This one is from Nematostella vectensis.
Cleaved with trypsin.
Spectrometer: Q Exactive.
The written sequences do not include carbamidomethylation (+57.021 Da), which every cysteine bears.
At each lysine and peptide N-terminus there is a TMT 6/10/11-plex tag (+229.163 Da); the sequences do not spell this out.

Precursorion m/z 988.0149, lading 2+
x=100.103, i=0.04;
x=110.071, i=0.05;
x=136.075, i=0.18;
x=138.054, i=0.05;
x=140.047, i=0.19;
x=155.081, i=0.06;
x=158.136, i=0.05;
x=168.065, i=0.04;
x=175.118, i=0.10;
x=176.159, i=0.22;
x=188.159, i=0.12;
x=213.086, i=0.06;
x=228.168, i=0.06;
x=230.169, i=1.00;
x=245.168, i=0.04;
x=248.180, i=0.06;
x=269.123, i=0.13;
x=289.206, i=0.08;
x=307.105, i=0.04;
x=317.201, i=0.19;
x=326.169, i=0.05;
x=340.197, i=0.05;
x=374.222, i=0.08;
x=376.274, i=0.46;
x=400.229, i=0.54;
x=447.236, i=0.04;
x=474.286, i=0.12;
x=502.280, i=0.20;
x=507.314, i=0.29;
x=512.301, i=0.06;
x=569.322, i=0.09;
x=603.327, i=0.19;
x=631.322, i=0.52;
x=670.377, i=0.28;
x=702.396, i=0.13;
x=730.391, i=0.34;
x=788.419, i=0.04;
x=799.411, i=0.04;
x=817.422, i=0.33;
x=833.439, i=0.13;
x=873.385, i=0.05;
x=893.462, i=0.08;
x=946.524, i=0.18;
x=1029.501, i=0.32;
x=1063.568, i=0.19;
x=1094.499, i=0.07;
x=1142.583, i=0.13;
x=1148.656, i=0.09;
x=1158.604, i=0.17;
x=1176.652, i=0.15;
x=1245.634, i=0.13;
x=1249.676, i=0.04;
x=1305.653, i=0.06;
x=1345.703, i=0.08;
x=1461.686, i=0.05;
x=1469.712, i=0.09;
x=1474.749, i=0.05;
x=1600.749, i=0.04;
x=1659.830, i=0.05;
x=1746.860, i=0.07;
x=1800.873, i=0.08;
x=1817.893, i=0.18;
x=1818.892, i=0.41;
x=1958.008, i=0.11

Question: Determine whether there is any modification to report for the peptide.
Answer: No.

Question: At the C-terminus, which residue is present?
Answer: It is lysine (K).

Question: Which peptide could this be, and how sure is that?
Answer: SGQEVSPDLYYMK [firm]

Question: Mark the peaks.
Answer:
136.075 → imm(Y)
213.086 → internal-PD
230.169 → whole tag
289.206 → a1
317.201 → b1
326.169 → internal-PDL
374.222 → b2
376.274 → y1
474.286 → a3
502.280 → b3
507.314 → y2
603.327 → a4
631.322 → b4
670.377 → y3
702.396 → a5
730.391 → b5
799.411 → b6-H2O
817.422 → b6
833.439 → y4
946.524 → y5
1029.501 → b8
1142.583 → b9
1158.604 → y7
1245.634 → y8
1305.653 → b10

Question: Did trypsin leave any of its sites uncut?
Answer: No.

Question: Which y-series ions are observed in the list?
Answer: y1, y2, y3, y4, y5, y7 and y8.